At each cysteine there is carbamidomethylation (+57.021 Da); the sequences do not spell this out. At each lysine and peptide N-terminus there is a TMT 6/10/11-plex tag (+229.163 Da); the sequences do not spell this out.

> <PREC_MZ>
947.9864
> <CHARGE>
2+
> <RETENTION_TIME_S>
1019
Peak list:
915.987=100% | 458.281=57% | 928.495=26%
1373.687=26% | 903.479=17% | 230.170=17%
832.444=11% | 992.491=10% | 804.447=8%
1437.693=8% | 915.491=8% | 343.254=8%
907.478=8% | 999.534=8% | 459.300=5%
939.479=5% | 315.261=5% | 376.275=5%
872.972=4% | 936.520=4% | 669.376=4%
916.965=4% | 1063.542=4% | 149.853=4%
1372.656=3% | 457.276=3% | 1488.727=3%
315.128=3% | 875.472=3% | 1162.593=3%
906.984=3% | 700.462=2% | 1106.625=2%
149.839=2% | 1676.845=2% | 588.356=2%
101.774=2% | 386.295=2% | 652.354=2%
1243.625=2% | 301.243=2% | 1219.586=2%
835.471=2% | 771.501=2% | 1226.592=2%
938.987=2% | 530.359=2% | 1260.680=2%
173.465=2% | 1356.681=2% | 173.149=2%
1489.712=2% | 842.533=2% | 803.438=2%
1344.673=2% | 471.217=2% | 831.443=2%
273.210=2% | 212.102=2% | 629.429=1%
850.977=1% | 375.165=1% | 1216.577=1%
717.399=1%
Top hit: LDPNYAPNEEM(ox)K [almost certain]
Molecular formula: C77[13C]8H133N17[15N]2O27S
Theoretical neutral mass: 1893.9548 Da
Mass error: +1.8 ppm
Cleavages seen: 8 of 11
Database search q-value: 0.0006
Species: Chlamydomonas reinhardtii
Observed mass: 1893.958 Da
Order taken from the database: P3-N4, P7-E9
Labelled peaks: 230.170 is cleaved tag | 315.261 is a1 | 343.254 is b1 | 375.165 is internal-PNY | 376.275 is y1 | 458.281 is b2 | 588.356 is y3-CH4SO | 652.354 is y3 | 669.376 is b4 | 717.399 is y4-CH4SO | 804.447 is a5 | 831.443 is y5-CH4SO | 832.444 is b5 | 903.479 is b6 | 915.987 is precursor-CH4SO²⁺ | 928.495 is y6-CH4SO | 938.987 is precursor-H2O²⁺ | 939.479 is precursor-NH3²⁺ | 992.491 is y6 | 999.534 is y7-CH4SO | 1162.593 is y8-CH4SO | 1226.592 is y8 | 1243.625 is b9 | 1344.673 is a10 | 1372.656 is b10 | 1373.687 is y10-CH4SO | 1437.693 is y10 | 1488.727 is y11-CH4SO

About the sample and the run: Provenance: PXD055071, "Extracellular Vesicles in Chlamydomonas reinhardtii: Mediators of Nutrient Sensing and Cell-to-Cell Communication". Derived from Chlamydomonas reinhardtii. The sample: material: extracellular vesicles from culture medium. Digestion: trypsin. Data were collected with HCD fragmentation on Orbitrap Fusion.